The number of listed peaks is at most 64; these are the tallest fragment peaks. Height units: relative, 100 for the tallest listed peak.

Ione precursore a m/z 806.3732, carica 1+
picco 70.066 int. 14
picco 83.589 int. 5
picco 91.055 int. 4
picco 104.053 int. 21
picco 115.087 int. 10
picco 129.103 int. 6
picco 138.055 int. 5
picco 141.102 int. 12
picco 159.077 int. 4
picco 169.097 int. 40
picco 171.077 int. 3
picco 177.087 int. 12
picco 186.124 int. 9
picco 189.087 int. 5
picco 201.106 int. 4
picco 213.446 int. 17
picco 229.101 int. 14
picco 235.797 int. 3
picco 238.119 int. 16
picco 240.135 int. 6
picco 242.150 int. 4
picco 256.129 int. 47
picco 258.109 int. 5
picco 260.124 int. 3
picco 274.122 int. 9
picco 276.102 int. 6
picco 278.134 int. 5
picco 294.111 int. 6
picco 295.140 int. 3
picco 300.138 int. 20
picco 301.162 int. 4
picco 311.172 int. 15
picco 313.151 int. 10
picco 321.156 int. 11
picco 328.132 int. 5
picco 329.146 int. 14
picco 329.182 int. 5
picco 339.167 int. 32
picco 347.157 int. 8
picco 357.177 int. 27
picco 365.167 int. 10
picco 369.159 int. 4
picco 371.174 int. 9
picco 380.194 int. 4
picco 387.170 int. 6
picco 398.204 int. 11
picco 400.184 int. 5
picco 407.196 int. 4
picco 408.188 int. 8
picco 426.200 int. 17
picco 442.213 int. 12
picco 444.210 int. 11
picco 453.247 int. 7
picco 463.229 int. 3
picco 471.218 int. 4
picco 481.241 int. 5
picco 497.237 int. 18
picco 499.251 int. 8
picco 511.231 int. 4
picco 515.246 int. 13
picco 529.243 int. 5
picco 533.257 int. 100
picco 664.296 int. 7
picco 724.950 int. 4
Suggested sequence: AAMPASTSA
Chance of being right: 99%
Calculated monoisotopic mass: 805.3640 Da | Intensity explained: 51% | Bond coverage: 6 of 8 | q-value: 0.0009 | Protein match: Nuclear pore complex protein Nup155 (NUP155, O75694) | Protein positions: 8-16 | Order not shown by the fragments: S8-A9
Assignments:
picco 70.066 int. 14 [immonium P]
picco 83.589 int. 5 [unassigned]
picco 91.055 int. 4 [unassigned]
picco 104.053 int. 21 [immonium M]
picco 115.087 int. 10 [a2]
picco 129.103 int. 6 [unassigned]
picco 138.055 int. 5 [unassigned]
picco 141.102 int. 12 [unassigned]
picco 159.077 int. 4 [y2-H2O]
picco 169.097 int. 40 [unassigned]
picco 171.077 int. 3 [unassigned]
picco 177.087 int. 12 [y2]
picco 186.124 int. 9 [unassigned]
picco 189.087 int. 5 [unassigned]
picco 201.106 int. 4 [unassigned]
picco 213.446 int. 17 [unassigned]
picco 229.101 int. 14 [unassigned]
picco 235.797 int. 3 [unassigned]
picco 238.119 int. 16 [internal-PAS-H2O]
picco 240.135 int. 6 [unassigned]
picco 242.150 int. 4 [unassigned]
picco 256.129 int. 47 [internal-PAS]
picco 258.109 int. 5 [unassigned]
picco 260.124 int. 3 [y3-H2O]
picco 274.122 int. 9 [b3]
picco 276.102 int. 6 [unassigned]
picco 278.134 int. 5 [y3]
picco 294.111 int. 6 [unassigned]
picco 295.140 int. 3 [unassigned]
picco 300.138 int. 20 [internal-AMP]
picco 301.162 int. 4 [unassigned]
picco 311.172 int. 15 [unassigned]
picco 313.151 int. 10 [unassigned]
picco 321.156 int. 11 [unassigned]
picco 328.132 int. 5 [unassigned]
picco 329.146 int. 14 [unassigned]
picco 329.182 int. 5 [unassigned]
picco 339.167 int. 32 [unassigned]
picco 347.157 int. 8 [y4-H2O]
picco 357.177 int. 27 [internal-PAST]
picco 365.167 int. 10 [y4]
picco 369.159 int. 4 [unassigned]
picco 371.174 int. 9 [b4]
picco 380.194 int. 4 [unassigned]
picco 387.170 int. 6 [internal-MPAS]
picco 398.204 int. 11 [unassigned]
picco 400.184 int. 5 [unassigned]
picco 407.196 int. 4 [unassigned]
picco 408.188 int. 8 [unassigned]
picco 426.200 int. 17 [unassigned]
picco 442.213 int. 12 [b5]
picco 444.210 int. 11 [internal-PASTS]
picco 453.247 int. 7 [unassigned]
picco 463.229 int. 3 [unassigned]
picco 471.218 int. 4 [unassigned]
picco 481.241 int. 5 [unassigned]
picco 497.237 int. 18 [unassigned]
picco 499.251 int. 8 [unassigned]
picco 511.231 int. 4 [b6-H2O]
picco 515.246 int. 13 [y6-H2O]
picco 529.243 int. 5 [b6]
picco 533.257 int. 100 [y6]
picco 664.296 int. 7 [y7]
picco 724.950 int. 4 [unassigned]

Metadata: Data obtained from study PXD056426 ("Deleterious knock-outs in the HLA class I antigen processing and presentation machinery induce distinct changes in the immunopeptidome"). Sample source (organism): Homo sapiens. Recorded for this sample: strain: HAP1; material: cultured cells; extract: HLA class I immunopeptides (W6/32 immunoprecipitation). The samples were not digested with a protease. These are HCD spectra acquired on Q Exactive HF.